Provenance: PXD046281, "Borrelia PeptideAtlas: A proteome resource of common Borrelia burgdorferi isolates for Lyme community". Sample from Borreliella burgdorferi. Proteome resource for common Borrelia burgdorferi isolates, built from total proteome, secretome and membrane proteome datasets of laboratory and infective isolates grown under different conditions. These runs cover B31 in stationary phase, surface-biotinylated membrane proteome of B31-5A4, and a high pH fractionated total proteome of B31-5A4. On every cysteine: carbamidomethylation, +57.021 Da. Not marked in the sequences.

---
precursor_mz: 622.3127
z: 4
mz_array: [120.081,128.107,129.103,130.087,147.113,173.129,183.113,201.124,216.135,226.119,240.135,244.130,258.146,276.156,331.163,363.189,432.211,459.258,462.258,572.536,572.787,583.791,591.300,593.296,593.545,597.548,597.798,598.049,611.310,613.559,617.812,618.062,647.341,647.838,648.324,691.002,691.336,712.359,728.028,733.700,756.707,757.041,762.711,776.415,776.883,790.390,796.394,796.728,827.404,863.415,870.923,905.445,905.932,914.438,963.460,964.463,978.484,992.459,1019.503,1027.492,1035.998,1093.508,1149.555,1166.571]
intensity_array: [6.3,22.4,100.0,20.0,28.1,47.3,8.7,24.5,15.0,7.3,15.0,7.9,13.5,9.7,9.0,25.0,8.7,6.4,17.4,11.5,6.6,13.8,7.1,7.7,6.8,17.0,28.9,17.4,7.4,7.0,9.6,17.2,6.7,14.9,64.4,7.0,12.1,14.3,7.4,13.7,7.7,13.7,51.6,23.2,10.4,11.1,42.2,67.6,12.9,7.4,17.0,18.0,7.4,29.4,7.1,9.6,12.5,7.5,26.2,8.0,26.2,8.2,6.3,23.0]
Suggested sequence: none found
Precursor neutral mass: 2485.222 Da